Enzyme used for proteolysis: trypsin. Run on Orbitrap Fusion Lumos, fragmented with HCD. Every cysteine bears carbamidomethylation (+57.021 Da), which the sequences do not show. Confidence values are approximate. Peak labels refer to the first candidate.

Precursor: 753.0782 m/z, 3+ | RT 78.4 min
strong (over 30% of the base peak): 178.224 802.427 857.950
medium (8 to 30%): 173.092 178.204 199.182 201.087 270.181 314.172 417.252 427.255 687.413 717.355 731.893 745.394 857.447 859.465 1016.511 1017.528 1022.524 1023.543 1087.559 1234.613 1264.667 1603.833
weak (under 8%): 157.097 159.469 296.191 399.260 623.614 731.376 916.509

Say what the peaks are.
y6 687.413, y7 802.427, y8 859.465, y9 1022.524, y10 1264.667, y13 1603.833, b2 201.087, b3 314.172, b4 427.255, y12-NH3++ 745.394, y14-H2O++ 857.447, y14-NH3++ 857.950, a2 173.092, a4 399.260

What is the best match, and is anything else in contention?
AELIVQPELK[GG]YGDGIQLTR
Certainty: 99%
Competing matches: none close

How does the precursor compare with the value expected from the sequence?
From the calculated m/z, 753.0777, an error of +0.6 ppm follows.

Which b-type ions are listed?
b2, b3 and b4.

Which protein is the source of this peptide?
Desmoplakin (DSP, P15924), residues 85 to 103.